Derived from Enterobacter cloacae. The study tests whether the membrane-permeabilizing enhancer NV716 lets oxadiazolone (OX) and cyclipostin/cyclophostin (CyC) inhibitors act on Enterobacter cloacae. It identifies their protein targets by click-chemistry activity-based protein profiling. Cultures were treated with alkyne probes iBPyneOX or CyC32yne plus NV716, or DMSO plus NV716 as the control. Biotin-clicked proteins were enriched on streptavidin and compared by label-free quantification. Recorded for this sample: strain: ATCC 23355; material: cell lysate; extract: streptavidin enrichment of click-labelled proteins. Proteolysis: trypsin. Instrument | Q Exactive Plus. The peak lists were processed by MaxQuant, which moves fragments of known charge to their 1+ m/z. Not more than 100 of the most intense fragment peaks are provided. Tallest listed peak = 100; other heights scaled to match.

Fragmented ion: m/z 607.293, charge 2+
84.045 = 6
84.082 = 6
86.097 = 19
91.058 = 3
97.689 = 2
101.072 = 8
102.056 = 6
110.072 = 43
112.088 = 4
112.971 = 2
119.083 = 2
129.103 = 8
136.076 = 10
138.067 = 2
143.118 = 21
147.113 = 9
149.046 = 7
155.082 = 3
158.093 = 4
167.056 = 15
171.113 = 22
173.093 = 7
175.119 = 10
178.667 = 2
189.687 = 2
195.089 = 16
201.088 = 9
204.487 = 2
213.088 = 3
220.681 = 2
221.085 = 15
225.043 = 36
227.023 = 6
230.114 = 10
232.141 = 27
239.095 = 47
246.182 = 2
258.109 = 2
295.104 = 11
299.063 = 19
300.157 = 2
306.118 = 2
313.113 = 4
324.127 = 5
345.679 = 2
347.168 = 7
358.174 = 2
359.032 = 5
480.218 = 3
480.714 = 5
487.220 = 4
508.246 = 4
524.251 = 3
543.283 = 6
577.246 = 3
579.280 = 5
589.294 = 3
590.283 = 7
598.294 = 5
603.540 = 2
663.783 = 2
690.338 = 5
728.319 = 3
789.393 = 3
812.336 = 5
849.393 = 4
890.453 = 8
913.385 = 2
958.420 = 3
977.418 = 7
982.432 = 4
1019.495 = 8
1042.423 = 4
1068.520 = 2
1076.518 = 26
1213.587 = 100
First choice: HGETVTLEDGR - very strong
Modified residues: none
Elemental formula: C49H80N16O20
Calculated monoisotopic mass: 1212.5735 Da
Matched intensity: 46%
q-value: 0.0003
Protein: Ribonuclease BN (rbn, A0ABD0BUL8)
Precursor neutral mass: 1212.571 Da
Order not shown by the fragments: T4-V5, L7-E8
Peak identities:
precursor	1213.587
imm(H)	110.072
y2	232.141
y10	1076.518
imm(L/I)	86.097
b2	195.089
y1	175.119
y8	890.453
y9	1019.495
y3	347.168
imm(E-H2O)	84.045
imm(E)	102.056
precursor-H2O++	598.294
b3	324.127
y6	690.338
b9	982.432
y1-NH3	158.093
b8-H2O	849.393
imm(R-NH3)	112.088
y5	589.294
b5	524.251
b3-H2O	306.118
y6++	345.679